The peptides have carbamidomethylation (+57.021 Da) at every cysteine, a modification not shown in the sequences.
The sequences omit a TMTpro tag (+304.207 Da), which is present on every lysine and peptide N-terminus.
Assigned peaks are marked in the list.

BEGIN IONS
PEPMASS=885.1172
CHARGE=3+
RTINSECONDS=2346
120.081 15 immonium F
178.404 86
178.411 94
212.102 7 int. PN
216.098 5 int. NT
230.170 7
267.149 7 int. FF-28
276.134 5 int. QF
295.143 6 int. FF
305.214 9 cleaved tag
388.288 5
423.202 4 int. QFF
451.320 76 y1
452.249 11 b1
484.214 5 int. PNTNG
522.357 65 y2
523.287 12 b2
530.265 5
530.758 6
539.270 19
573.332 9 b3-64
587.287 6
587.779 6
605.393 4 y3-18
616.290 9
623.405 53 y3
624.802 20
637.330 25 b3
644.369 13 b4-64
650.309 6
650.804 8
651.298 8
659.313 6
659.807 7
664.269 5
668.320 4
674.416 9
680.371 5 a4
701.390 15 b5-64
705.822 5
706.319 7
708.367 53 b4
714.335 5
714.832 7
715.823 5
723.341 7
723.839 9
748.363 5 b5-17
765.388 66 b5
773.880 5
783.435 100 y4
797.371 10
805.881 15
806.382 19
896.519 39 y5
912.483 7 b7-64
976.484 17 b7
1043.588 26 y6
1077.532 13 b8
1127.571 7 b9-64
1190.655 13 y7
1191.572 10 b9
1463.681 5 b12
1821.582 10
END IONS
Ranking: {"M[+15.9949]ANAGPNTNGSQFFICTAK": "secure"}
Elemental formula: C102[13C]14H183N27[15N]4O35S2 | Monoisotopic mass: 2652.3285 Da | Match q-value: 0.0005 | Cleavage: one end was not made by the enzyme | Order not shown by the fragments: P6-N7, G10-Q12

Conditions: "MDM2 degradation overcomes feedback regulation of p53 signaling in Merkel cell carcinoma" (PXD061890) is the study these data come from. organism=Homo sapiens. Proteolytic enzyme: trypsin. Instrument: Orbitrap Fusion Lumos, HCD.